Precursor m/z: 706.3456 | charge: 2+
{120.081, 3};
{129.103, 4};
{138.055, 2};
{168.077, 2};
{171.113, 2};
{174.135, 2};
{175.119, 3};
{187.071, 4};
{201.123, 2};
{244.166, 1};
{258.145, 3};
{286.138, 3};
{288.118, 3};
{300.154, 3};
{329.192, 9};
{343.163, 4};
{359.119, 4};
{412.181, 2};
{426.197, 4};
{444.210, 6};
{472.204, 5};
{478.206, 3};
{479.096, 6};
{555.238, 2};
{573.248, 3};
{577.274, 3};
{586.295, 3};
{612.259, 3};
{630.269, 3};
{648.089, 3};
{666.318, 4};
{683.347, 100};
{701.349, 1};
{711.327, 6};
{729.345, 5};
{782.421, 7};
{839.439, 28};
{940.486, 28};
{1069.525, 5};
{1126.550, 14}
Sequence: GDIGETGVPGAEGPR (confidence 99%)
Error: +1.9 ppm
Share of listed intensity explained: 86%
Bonds covered: 9 of 14
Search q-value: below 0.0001
Order not shown by the fragments: G1-I3, G10-E12, G13-P14
Identified fragments:
  175.119 y1
  329.192 y3
  586.295 y6
  683.347 y7
  782.421 y8
  839.439 y9
  940.486 y10
  1069.525 y11
  1126.550 y12
  286.138 b3
  343.163 b4
  472.204 b5
  573.248 b6
  630.269 b7
  729.345 b8
  666.318 y7-NH3
  555.238 b6-H2O
  612.259 b7-H2O
  711.327 b8-H2O
  258.145 a3
  444.210 a5
  701.349 a8
  171.113 int IG
  187.071 int GE
  288.118 int GET
  300.154 int IGE
  412.181 int PGAEG

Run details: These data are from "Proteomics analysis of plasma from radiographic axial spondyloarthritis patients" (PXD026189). The sample derives from Homo sapiens. Recorded for this sample: material: depleted plasma; treatment: adalimumab; clinical group: axial spondyloarthritis, non-responder. Proteins were cut into peptides with trypsin. Instrument = Q Exactive HF.